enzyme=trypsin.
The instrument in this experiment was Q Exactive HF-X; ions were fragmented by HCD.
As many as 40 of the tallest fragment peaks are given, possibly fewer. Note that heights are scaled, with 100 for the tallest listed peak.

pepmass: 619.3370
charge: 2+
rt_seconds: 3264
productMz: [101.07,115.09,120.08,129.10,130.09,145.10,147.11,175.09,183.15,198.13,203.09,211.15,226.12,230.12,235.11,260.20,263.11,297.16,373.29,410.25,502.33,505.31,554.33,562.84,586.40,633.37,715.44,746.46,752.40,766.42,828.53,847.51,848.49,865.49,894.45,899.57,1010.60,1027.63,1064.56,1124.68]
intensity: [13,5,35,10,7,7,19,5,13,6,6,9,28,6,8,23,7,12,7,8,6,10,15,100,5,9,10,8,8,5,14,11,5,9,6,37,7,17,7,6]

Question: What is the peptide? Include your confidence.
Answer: FDQTLMLEIK - 99%

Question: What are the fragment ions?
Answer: 147.11 = y1, 260.20 = y2, 502.33 = y4, 633.37 = y5, 746.46 = y6, 847.51 = y7, 263.11 = b2, 129.10 = y1-H2O, 130.09 = y1-NH3, 235.11 = a2, 101.07 = Q immonium, 120.08 = F immonium
Another precursor seems to contribute: IPQALENVILK (2+), giving 211.15 = b2, 373.29 = y3, 410.25 = b4, 586.40 = y5, 715.44 = y6, 766.42 = b7, 828.53 = y7, 865.49 = b8, 899.57 = y8, 1027.63 = y9, 1124.68 = y10